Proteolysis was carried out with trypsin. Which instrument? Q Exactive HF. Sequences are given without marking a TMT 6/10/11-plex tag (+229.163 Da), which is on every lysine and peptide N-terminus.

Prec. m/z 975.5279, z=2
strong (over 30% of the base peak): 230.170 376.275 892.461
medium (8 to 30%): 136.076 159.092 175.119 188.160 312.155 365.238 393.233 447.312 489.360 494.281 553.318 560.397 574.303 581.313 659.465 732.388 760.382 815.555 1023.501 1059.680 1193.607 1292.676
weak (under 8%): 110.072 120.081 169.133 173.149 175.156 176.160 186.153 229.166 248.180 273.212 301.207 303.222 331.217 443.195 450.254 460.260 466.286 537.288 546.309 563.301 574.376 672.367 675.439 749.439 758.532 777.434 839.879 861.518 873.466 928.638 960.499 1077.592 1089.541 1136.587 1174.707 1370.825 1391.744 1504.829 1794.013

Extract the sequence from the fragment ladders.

Precursor m/z 975.5279, charge 2+, neutral mass 1949.041 Da.

From a start of water plus a proton (19.018), the y ions read from the C-terminal end:
y1 376.275: +357.257 = K(+229.16)
y2 489.360: +113.085 = L/I
y3 675.439: +186.079 = W
y4 861.518: +186.079 = W
y6 1077.592: +216.074 = a gap that could be C + L/I, or D + T, or E + S
Going from the last y ion to the whole peptide (MH+): 872.46 = a stretch that the mass alone does not identify

b series, read from the N-terminus, beginning at a proton (1.007):
b1 331.217: +330.210 = T with the terminal +229.16
b2 460.260: +129.043 = E
b3 574.303: +114.043 = N
b4 760.382: +186.079 = W
b5 873.466: +113.084 = L/I
b6 960.499: +87.033 = S
b7 1089.541: +129.042 = E

The spectrum is assigned to TENWLSEWWLK, calculated mass 1949.045 Da. The steps do not tell L from I, so the letters chosen there are not shown by the ladders.

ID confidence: 0.99
Matched peaks: whole tag = 230.170; y1 = 376.275; immonium W = 159.092; b3 = 574.303; y2 = 489.360; a4 = 732.388; b4 = 760.382; b2 = 460.260; y3 = 675.439; b7 = 1089.541; b5 = 873.466; y4 = 861.518; b1 = 331.217; y6 = 1077.592; b6 = 960.499; a1 = 303.222; a3 = 546.309
Probably mixed in: YTSPVDMLGVVLAK [z=2] - y2 = 447.312; b2 = 494.281; y3 = 560.397; b3 = 581.313; y4 = 659.465; y5 = 758.532; b5 = 777.434; y6 = 815.555; b6 = 892.461; y7 = 928.638; b7 = 1023.501; y8 = 1059.680; b8 = 1136.587; y9 = 1174.707; b9 = 1193.607; b10 = 1292.676; y11 = 1370.825; b11 = 1391.744; b12 = 1504.829